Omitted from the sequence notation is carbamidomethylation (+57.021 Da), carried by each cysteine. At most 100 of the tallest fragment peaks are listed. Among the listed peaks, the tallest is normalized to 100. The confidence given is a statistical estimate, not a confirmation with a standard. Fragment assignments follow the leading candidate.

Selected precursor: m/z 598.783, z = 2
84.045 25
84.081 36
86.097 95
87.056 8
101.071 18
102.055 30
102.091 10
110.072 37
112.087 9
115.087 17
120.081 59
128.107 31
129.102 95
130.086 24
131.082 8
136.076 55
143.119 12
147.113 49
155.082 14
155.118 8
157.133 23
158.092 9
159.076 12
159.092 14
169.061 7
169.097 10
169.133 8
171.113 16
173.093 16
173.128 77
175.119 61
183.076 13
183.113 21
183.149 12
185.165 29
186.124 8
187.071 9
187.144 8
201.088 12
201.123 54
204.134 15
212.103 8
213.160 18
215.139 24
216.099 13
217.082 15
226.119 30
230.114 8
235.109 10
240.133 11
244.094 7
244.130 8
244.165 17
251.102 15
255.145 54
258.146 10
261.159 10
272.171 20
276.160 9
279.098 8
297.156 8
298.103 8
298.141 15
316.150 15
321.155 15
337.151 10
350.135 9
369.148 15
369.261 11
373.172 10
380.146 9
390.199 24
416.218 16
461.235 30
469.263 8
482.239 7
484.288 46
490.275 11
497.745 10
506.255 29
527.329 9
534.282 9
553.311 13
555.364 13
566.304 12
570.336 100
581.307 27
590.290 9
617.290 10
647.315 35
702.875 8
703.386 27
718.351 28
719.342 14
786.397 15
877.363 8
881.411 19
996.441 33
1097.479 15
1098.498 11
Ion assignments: 147.113 [y(1)], 390.199 [y(3)], 461.235 [y(4)], 647.315 [y(5)], 718.351 [y(6)], 881.411 [y(7)], 996.441 [y(8)], 1097.479 [y(9)], 201.123 [b(2)], 316.150 [b(3)], 129.102 [y(1)-H2O], 130.086 [y(1)-NH3], 258.146 [y(2)-H2O], 373.172 [y(3)-NH3], 183.113 [b(2)-H2O], 298.141 [b(3)-H2O], 173.128 [a(2)], 350.135 [int. DYA], 380.146 [int. TDY], 84.045 [Imm-E-H2O], 84.081 [Imm-K-NH3], 87.056 [Imm-N], 102.055 [Imm-E], 136.076 [Imm-Y], 159.092 [Imm-W]
Best hit: VTDYAWANEK (prob. 99%)
Elemental formula: C54H77N13O18; Protein match: CS domain-containing protein (Esi_0025_0153, D7FTI9); Protein positions: 88-97; Neutral mass: 1195.551 Da

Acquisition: Organism(s): Ectocarpus siliculosus. Experimental condition: strain: Ec32; material: histones from isolated nuclei; extract: acid-extracted histones, SDS-PAGE gel band, protease digest. The digest was prepared with trypsin. Mass spectrometer: Q Exactive HF-X. Fragmentation method: HCD.